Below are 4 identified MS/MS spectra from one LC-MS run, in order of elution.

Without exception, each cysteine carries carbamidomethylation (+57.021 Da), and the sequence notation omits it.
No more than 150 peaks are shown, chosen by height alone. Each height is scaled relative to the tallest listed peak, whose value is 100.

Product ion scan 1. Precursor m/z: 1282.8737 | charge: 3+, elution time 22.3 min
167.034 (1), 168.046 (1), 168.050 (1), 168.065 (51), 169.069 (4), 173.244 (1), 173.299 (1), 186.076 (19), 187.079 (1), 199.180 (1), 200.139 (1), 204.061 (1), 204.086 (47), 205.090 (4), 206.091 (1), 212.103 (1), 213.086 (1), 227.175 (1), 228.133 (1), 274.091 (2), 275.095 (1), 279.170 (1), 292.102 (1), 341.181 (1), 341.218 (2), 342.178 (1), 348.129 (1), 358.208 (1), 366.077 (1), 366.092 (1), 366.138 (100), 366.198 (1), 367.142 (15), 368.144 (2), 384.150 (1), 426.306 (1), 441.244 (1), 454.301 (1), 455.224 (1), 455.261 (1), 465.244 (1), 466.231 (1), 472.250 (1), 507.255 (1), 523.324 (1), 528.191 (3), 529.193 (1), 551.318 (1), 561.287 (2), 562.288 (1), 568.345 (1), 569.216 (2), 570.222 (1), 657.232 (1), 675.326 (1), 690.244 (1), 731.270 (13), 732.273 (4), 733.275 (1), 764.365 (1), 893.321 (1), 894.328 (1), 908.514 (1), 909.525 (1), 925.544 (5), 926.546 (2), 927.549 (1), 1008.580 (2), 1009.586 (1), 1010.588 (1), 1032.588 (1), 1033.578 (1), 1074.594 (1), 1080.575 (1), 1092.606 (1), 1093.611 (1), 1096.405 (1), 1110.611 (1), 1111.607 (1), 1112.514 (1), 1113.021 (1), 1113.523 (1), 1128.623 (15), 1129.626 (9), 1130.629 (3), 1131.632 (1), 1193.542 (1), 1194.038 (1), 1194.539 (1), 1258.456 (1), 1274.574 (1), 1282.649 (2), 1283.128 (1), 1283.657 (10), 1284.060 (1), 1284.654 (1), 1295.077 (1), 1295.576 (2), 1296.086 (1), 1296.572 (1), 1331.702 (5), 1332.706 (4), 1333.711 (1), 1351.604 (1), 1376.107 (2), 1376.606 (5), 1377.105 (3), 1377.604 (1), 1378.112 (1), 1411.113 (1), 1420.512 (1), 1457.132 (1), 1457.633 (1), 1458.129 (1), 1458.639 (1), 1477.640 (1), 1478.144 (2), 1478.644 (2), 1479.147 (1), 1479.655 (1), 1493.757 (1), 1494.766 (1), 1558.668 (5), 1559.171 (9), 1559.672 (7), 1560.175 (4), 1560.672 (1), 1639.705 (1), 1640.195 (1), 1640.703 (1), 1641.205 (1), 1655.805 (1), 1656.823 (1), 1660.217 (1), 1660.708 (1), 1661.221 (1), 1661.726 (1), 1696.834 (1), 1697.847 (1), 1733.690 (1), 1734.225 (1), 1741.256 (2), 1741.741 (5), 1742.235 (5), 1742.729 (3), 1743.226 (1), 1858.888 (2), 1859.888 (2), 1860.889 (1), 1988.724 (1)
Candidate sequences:
#1 LLNINPNK with an N-glycan of about 2920 Da, composition not settled, taking the precursor as the M+1 isotope peak [90%]
Precursor neutral mass: 3845.599 Da
Peak labels: HexNAc-2H2O oxonium (168.065) | HexNAc-2H2O oxonium M+1 (169.069) | HexNAc-H2O oxonium (186.076) | HexNAc-H2O oxonium M+1 (187.079) | internal-LN-CO (200.139) | HexNAc oxonium (204.086) | HexNAc oxonium M+1 (205.090) | HexNAc oxonium M+2 (206.091) | internal-NP (212.103) | internal-LN (228.133) | NeuAc-H2O oxonium (274.091) | NeuAc-H2O oxonium M+1 (275.095) | y3-NH3 (341.181) | b3 (341.218) | internal-NIN (342.178) | y3 (358.208) | HexHexNAc oxonium (366.138) | HexHexNAc oxonium M+1 (367.142) | HexHexNAc oxonium M+2 (368.144) | internal-LNIN (455.261) | Hex2HexNAc oxonium (528.191) | Hex2HexNAc oxonium M+1 (529.193) | Y0 (925.544) | Y0 M+1 (926.546) | Y0 M+2 (927.549) | Y1 (1128.623) | Y1 M+1 (1129.626) | Y1 M+2 (1130.629) | Y1 M+3 (1131.632) | Y2 (1331.702) | Y2 M+1 (1332.706) | Y2 M+2 (1333.711)

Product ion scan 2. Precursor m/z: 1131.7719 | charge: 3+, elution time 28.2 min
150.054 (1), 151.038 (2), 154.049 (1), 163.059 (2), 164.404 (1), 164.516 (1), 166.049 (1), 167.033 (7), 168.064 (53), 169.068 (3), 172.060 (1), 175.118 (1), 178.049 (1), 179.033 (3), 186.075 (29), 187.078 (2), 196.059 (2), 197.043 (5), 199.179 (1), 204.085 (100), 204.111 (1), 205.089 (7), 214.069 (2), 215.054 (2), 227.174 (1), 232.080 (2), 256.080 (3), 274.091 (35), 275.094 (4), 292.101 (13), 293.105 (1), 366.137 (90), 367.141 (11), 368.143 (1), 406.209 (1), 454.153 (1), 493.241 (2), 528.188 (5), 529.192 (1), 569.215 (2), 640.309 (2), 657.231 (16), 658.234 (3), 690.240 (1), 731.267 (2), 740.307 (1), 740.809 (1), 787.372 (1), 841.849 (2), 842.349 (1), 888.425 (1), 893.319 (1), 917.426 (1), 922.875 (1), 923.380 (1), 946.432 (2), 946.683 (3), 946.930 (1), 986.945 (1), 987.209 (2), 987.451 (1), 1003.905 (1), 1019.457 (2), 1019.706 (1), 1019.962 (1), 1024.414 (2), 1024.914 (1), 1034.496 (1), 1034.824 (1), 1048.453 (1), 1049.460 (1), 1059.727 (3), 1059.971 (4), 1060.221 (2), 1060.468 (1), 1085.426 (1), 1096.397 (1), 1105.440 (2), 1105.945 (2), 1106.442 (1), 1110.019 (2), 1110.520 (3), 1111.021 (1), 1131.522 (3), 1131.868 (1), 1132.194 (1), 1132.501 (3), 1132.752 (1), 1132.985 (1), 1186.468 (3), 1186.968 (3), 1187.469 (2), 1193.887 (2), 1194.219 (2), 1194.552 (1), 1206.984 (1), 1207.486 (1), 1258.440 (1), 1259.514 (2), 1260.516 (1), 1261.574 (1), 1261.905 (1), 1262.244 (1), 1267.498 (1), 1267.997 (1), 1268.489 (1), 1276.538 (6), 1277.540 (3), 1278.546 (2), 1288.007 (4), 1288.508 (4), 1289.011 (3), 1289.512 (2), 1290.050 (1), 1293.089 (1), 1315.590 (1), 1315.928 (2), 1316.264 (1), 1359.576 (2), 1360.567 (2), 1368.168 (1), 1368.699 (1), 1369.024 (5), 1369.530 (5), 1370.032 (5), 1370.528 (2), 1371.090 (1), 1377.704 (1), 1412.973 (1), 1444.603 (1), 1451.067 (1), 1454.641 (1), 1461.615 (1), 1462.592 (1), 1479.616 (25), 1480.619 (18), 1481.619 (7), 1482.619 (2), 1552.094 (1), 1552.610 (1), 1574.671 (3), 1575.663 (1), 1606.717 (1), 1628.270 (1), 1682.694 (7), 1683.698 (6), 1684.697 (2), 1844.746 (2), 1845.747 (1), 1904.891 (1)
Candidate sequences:
#1 NNCTFFSCVK plus an N-glycan of composition HexNAc5Hex5NeuAc1 (+2116.756 Da), site not determined [90%]
Precursor neutral mass: 3392.294 Da
Peak labels: HexNAc-2H2O oxonium (168.064) | HexNAc-2H2O oxonium M+1 (169.068) | HexNAc-H2O oxonium (186.075) | HexNAc-H2O oxonium M+1 (187.078) | HexNAc oxonium (204.085) | HexNAc oxonium M+1 (205.089) | NeuAc-H2O oxonium (274.091) | NeuAc-H2O oxonium M+1 (275.094) | NeuAc oxonium (292.101) | NeuAc oxonium M+1 (293.105) | HexHexNAc oxonium (366.137) | HexHexNAc oxonium M+1 (367.141) | HexHexNAc oxonium M+2 (368.143) | y4 (493.241) | Hex2HexNAc oxonium (528.188) | Hex2HexNAc oxonium M+1 (529.192) | y5 (640.309) | HexHexNAcNeuAc oxonium (657.231) | HexHexNAcNeuAc oxonium M+1 (658.234) | Y1++ (740.307) | Y1++ M+1 (740.809) | y6 (787.372) | Y2++ (841.849) | Y2++ M+1 (842.349) | y7 (888.425) | Y0 (1276.538) | Y0 M+1 (1277.540) | Y0 M+2 (1278.546) | Y1 (1479.616) | Y1 M+1 (1480.619) | Y1 M+2 (1481.619) | Y1 M+3 (1482.619) | Y2 (1682.694) | Y2 M+1 (1683.698) | Y2 M+2 (1684.697) | Y3 (1844.746) | Y3 M+1 (1845.747)

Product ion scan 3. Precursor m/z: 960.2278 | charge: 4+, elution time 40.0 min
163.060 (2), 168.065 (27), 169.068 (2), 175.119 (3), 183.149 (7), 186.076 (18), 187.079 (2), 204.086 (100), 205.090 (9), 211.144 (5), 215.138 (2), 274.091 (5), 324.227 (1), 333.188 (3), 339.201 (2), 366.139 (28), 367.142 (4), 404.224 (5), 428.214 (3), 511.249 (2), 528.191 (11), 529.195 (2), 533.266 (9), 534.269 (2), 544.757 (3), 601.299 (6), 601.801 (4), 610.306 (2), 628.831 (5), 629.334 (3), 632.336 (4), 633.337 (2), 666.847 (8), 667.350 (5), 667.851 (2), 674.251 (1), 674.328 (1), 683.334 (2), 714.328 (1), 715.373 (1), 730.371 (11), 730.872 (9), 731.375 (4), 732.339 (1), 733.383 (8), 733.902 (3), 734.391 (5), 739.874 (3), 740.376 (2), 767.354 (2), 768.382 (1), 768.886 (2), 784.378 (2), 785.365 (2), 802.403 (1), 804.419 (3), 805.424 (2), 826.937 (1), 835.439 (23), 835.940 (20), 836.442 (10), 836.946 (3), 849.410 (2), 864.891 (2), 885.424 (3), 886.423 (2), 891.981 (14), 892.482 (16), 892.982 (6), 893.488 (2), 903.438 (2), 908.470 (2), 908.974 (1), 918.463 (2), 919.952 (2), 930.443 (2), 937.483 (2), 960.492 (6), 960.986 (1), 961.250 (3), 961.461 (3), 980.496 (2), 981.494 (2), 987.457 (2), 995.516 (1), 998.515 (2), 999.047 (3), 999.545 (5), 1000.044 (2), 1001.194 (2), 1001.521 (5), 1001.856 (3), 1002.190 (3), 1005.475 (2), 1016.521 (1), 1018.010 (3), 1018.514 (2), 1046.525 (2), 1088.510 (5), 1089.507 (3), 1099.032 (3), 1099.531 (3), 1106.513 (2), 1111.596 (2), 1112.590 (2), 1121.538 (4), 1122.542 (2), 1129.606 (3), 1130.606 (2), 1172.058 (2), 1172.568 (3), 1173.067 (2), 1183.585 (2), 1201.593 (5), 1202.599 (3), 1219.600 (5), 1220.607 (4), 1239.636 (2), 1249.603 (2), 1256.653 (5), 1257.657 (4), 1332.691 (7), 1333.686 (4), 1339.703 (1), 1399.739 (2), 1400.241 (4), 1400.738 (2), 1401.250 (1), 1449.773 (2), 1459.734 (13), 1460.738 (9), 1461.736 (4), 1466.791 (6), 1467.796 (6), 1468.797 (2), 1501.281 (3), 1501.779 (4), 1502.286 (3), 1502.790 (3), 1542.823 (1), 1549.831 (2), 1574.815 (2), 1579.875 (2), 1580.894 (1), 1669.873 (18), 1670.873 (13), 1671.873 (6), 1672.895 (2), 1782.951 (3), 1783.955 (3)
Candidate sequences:
#1 EANLTSSVTILPLPLQNATVEAGTR, glycosylated (about 1241 Da of glycan, composition uncertain), taking the precursor as the M+1 isotope peak [90%]
Precursor neutral mass: 3836.882 Da
Peak labels: HexNAc-2H2O oxonium (168.065) | HexNAc-2H2O oxonium M+1 (169.068) | y1 (175.119) | internal-LP-CO (183.149) | HexNAc-H2O oxonium (186.076) | HexNAc-H2O oxonium M+1 (187.079) | HexNAc oxonium (204.086) | HexNAc oxonium M+1 (205.090) | internal-LP (211.144) | internal-LT (215.138) | internal-ILP (324.227) | y3 (333.188) | internal-PLQ (339.201) | HexHexNAc oxonium (366.139) | HexHexNAc oxonium M+1 (367.142) | y4 (404.224) | b4 (428.214) | b5-H2O (511.249) | Hex2HexNAc oxonium (528.191) | Hex2HexNAc oxonium M+1 (529.195) | y5 (533.266) | y5 M+1 (534.269) | y12++ (628.831) | y12++ M+1 (629.334) | y6 (632.336) | y6 M+1 (633.337) | y7-H2O (715.373) | y7 (733.383) | y14++ (733.902) | y7 M+1 (734.391) | b8-H2O (784.378) | b8-NH3 (785.365) | y8 (804.419) | y8 M+1 (805.424) | b9-H2O (885.424) | b9-H2O M+1 (886.423) | b9 (903.438) | y9 (918.463) | b10-H2O (998.515) | Y2+++ (1001.194) | Y2+++ M+1 (1001.521) | Y2+++ M+2 (1001.856) | Y2+++ M+3 (1002.190) | b10 (1016.521) | y10 (1046.525) | b11-H2O (1111.596) | b11-H2O M+1 (1112.590) | b11 (1129.606) | b11 M+1 (1130.606) | y12-NH3 (1239.636) | y12 (1256.653) | y12 M+1 (1257.657) | Y1++ (1399.739) | Y1++ M+1 (1400.241) | Y1++ M+2 (1400.738) | Y1++ M+3 (1401.250) | y14-NH3 (1449.773) | y14 (1466.791) | y14 M+1 (1467.796) | y14 M+2 (1468.797) | Y2++ (1501.281) | Y2++ M+1 (1501.779) | Y2++ M+2 (1502.286) | Y2++ M+3 (1502.790) | y15 (1579.875)

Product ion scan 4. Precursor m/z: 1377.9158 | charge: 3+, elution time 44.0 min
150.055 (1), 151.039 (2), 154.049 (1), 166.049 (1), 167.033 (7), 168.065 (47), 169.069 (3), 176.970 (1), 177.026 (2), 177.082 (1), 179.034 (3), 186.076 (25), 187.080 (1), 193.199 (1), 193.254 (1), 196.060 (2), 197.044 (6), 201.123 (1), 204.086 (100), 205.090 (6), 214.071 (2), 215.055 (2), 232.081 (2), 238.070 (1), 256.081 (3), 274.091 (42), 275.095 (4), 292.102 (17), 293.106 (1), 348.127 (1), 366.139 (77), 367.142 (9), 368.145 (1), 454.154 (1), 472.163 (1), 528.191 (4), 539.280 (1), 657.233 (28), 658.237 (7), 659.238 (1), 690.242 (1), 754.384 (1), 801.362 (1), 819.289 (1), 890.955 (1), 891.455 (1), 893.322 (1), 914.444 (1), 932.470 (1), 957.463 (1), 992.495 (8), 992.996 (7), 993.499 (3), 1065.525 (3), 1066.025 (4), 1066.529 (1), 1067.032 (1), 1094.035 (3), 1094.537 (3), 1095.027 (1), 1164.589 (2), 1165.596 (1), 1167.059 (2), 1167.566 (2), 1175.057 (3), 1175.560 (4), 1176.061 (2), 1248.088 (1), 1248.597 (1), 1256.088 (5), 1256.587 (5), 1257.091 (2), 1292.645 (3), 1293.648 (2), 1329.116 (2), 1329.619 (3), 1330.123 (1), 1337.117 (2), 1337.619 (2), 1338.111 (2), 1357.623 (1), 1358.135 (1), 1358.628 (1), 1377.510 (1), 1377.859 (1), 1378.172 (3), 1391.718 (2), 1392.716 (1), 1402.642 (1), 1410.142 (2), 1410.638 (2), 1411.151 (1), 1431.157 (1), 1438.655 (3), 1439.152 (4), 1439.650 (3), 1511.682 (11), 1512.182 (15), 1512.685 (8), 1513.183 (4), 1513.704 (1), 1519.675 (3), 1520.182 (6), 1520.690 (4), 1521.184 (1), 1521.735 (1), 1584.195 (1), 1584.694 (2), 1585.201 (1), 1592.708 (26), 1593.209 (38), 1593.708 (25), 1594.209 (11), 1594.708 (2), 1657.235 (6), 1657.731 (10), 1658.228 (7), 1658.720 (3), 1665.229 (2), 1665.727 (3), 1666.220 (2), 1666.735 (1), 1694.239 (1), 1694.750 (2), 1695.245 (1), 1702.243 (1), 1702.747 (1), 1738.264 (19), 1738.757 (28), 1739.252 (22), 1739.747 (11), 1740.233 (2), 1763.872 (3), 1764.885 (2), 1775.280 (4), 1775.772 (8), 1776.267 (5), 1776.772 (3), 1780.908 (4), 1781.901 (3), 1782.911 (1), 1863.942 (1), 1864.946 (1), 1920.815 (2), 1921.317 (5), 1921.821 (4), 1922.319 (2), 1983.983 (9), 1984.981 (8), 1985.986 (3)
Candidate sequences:
#1 DLQSLEDILHQVEN[+2350.8304]K [90%]
PTMs: an N-glycan of composition HexNAc4Hex5Fuc1NeuAc2 on N14
Share of listed intensity explained: 54%
Precursor neutral mass: 4130.726 Da
Peak labels: HexNAc-2H2O oxonium (168.065) | HexNAc-2H2O oxonium M+1 (169.069) | HexNAc-H2O oxonium (186.076) | HexNAc-H2O oxonium M+1 (187.080) | a2 (201.123) | HexNAc oxonium (204.086) | HexNAc oxonium M+1 (205.090) | NeuAc-H2O oxonium (274.091) | NeuAc-H2O oxonium M+1 (275.095) | NeuAc oxonium (292.102) | NeuAc oxonium M+1 (293.106) | HexHexNAc oxonium (366.139) | HexHexNAc oxonium M+1 (367.142) | HexHexNAc oxonium M+2 (368.145) | Hex2HexNAc oxonium (528.191) | HexHexNAcNeuAc oxonium (657.233) | HexHexNAcNeuAc oxonium M+1 (658.237) | HexHexNAcNeuAc oxonium M+2 (659.238) | y6 (754.384) | b7 (801.362) | Y0++ (890.955) | Y0++ M+1 (891.455) | b8 (914.444) | Y1++ (992.495) | Y1++ M+1 (992.996) | Y1++ M+2 (993.499) | Y1+Fuc++ (1065.525) | Y1+Fuc++ M+1 (1066.025) | Y1+Fuc++ M+2 (1066.529) | Y1+Fuc++ M+3 (1067.032) | Y2++ (1094.035) | Y2++ M+1 (1094.537) | b10 (1164.589) | b10 M+1 (1165.596) | Y2+Fuc++ (1167.059) | Y2+Fuc++ M+1 (1167.566) | Y3++ (1175.057) | Y3++ M+1 (1175.560) | Y3++ M+2 (1176.061) | Y4++ (1256.088) | Y4++ M+1 (1256.587) | Y4++ M+2 (1257.091) | b11 (1292.645) | b11 M+1 (1293.648) | Y5++ (1337.117) | Y5++ M+1 (1337.619) | Y5++ M+2 (1338.111) | b12 (1391.718) | b12 M+1 (1392.716) | Y0 (1780.908) | Y0 M+1 (1781.901) | Y0 M+2 (1782.911) | Y1 (1983.983) | Y1 M+1 (1984.981) | Y1 M+2 (1985.986)

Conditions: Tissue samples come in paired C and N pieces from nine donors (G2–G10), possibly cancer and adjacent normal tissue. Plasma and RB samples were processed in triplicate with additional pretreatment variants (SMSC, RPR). Digestion: trypsin. For these spectra the fragmentation method was HCD.